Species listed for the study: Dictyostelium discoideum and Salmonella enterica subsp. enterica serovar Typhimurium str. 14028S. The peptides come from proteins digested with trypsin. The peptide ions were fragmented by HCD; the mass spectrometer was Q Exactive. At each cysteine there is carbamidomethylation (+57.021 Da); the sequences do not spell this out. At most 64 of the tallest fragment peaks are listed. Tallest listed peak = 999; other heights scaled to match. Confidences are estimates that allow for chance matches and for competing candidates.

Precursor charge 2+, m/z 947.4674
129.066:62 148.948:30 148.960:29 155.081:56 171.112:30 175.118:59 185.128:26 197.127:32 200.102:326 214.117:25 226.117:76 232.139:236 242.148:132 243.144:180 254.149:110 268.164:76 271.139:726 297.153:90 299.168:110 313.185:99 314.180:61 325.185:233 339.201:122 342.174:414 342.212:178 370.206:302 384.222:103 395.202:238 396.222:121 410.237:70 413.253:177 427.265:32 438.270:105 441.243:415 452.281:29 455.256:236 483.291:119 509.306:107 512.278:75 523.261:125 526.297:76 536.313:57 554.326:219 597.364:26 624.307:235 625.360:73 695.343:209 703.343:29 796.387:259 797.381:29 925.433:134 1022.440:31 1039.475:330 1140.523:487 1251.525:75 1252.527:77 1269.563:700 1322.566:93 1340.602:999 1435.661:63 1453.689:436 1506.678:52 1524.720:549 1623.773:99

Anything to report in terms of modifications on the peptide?
No.

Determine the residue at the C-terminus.
It is arginine (R).

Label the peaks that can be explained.
ion	m/z
y1 +R	175.118
y2 +G	232.139
y3 +Y	395.202
y4 +Q	523.261
y5 +T	624.307
y6 +A	695.343
y7 +T	796.387
y8 +E	925.433
y9 +N	1039.475
y10 +T	1140.523
y11 +E	1269.563
y12 +A	1340.602
y13 +L	1453.689
y14 +A	1524.720
b2 +GA	129.066
b3 +A	200.102
b4 +A	271.139
b5 +V	370.206
b6 +A	441.243
b7 +L	554.326
b8 +A	625.360
y9-NH3	1022.440
y11-NH3	1252.527
y13-H2O	1435.661
b7-H2O	536.313
a4	243.144
a5	342.212
int. AV	171.112
int. AL	185.128
int. AAA	214.117
int. AAV	242.148
int. AAAV	313.185

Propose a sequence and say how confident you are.
GAAAVALAETNETATQYGR
Estimated confidence: 99%

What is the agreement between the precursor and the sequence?
The calculated m/z comes out at 947.4687, for an error of -1.4 ppm.

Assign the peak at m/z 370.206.
Ion: b5. m/z: 370.206. Corresponds to the first 5 residues (GAAAV), charge 1+.

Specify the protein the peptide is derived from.
Elongation factor Tu, mitochondrial (tufm, Q54HB2, Dictyostelium discoideum), residues 198 to 216.

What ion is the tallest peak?
The peak at m/z 1340.602 is the ion y12, which here means the last 12 residues (AETNETATQYGR), charge 1+.